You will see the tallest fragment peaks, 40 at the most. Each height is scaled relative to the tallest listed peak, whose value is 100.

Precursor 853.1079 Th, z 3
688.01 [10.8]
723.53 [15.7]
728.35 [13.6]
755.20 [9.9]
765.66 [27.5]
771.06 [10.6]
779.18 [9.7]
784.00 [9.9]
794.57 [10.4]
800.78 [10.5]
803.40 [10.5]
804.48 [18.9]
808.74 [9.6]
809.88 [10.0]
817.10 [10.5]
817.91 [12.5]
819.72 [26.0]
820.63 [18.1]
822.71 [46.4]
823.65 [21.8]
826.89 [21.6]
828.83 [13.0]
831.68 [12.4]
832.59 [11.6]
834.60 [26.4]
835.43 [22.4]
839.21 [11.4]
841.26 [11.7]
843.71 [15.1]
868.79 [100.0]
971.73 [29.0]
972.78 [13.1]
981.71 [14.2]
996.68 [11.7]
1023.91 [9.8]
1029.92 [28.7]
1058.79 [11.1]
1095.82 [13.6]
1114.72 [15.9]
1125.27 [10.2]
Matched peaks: {"y7-NH3 or y14(2+)": 728.35, "b8-H2O": 804.48, "b8": 822.71, "b8 iso1": 823.65, "y17(2+)": 868.79}
Putative peptide: VVLTSPPQPPSPVAESPEEEGVSPK, probability 90%
Modifications: none
Chemical formula: C113H181N27O40
Precursor error: +2.3 ppm
Matched intensity: 28%
Backbone bonds with an ion: 1 of 24
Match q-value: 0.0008
Observed mass: 2556.302 Da

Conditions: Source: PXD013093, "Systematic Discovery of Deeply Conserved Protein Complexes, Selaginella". The sample analysed here came from Selaginella moellendorffii. The sample: run type: fraction series; material: green tissue; extract: native protein extract, size exclusion chromatography; fraction: SEC fraction 04. The proteins had been digested by trypsin. For these measurements the instrument was Orbitrap Fusion Lumos. Fragment tolerance: 0.5 m/z.